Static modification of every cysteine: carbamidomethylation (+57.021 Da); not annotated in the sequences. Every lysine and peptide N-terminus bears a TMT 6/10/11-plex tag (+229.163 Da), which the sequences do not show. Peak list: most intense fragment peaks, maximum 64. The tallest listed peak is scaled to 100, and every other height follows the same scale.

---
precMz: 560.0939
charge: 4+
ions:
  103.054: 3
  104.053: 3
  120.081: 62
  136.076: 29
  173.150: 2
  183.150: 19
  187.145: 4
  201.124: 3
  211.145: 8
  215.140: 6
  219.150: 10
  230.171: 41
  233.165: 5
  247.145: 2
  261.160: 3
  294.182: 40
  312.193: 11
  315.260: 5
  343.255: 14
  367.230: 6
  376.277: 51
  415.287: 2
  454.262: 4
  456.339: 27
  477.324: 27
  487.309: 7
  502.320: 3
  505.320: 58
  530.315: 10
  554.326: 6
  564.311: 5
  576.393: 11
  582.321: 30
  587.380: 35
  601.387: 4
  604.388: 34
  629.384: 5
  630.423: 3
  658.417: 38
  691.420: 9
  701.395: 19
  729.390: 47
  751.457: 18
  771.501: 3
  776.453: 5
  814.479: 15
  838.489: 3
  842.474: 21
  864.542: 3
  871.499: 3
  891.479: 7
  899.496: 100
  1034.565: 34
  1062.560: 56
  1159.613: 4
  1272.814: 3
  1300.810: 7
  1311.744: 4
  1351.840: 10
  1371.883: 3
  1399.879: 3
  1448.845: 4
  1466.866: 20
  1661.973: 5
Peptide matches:
* ILMAIN(+0.98)GKVFDVTK | secure
Modified residues: deamidation on N6
Mass error: -0.4 ppm
Protein: Membrane-associated progesterone receptor component 1 (PGRMC1, O00264)
Protein positions: 89-102
Organism: Homo sapiens
Measured neutral mass: 2236.346 Da
Order not fixed by the main ion series: G7-K8
Assigned peaks: imm(M) 104.053; imm(F) 120.081; whole tag 230.171; a1 315.260; b1 343.255; y1 376.277; b2 456.339; y2 477.324; int N(+0.98)GK 530.315; y3 576.393; b3 587.380; int N(+0.98)GKV 629.384; a4 630.423; b4 658.417; y4 691.420; b5 771.501; y5 838.489; a8 1272.814; b8 1300.810; y8 1351.840; a9 1371.883; b9 1399.879; y9-H2O 1448.845; y9 1466.866; b11 1661.973

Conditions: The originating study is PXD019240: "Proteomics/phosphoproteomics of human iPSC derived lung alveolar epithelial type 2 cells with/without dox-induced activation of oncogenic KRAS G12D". This sample is of Homo sapiens origin. Experimental condition: strain: iPSC line with NKX2-1 GFP and SFTPC tdTomato reporters; material: iPSC-derived alveolar epithelial type 2 cells; genotype: doxycycline-inducible KRAS G12D in AAVS1; extract: whole proteome; tmt mix: doxycycline vs vehicle. Protein digestion was performed with trypsin. Measurements were performed with Q Exactive HF-X as the instrument. These are deconvoluted peaks, so an ion of higher charge, the precursor included, can appear at its 1+ m/z.